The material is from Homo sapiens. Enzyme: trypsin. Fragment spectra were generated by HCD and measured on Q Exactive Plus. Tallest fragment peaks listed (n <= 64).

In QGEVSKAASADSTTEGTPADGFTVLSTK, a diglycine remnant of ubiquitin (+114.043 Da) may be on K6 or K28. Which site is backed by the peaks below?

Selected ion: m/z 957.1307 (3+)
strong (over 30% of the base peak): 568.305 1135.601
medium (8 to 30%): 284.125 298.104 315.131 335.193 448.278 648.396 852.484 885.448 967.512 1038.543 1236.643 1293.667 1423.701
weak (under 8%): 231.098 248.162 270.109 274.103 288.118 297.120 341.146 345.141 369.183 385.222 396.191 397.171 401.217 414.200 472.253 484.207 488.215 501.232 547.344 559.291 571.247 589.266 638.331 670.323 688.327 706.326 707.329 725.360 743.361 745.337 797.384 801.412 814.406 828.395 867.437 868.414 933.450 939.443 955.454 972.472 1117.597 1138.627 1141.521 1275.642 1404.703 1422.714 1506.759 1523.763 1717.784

Ion(s) y11 2+ at 568.305, y11 at 1135.601 and y13 at 1293.667: match for K6, no match for K28. Position of the modification: K6. Written out: QGEVSK[+114.0429]AASADSTTEGTPADGFTVLSTK.

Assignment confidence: near certain
Identified fragments: 248.162: y2, 335.193: y3, 448.278: y4, 547.344: y5, 648.396: y6, 852.484: y8, 967.512: y9, 1038.543: y10, 1135.601: y11, 568.305: y11 2+, 1236.643: y12, 1293.667: y13, 1422.714: y14, 1523.763: y15, 315.131: b3, 414.200: b4, 501.232: b5, 743.361: b6, 814.406: b7, 885.448: b8, 972.472: b9, 1117.597: y11-H2O, 638.331: y13-H2O 2+, 1404.703: y14-H2O, 297.120: b3-H2O, 298.104: b3-NH3, 396.191: b4-H2O, 397.171: b4-NH3, 484.207: b5-NH3, 725.360: b6-H2O, 797.384: b7-NH3, 867.437: b8-H2O, 868.414: b8-NH3, 955.454: b9-NH3, 1141.521: b11-NH3, 231.098: internal TE, 270.109: internal TEG-H2O, 274.103: internal SAD, 284.125: internal PAD, 288.118: internal TEG, 341.146: internal PADG, 345.141: internal ASAD, 385.222: internal K[+114.0429]AA, 401.217: internal SK[+114.0429]A, 472.253: internal SK[+114.0429]AA, 488.215: internal PADGF, 589.266: internal PADGFT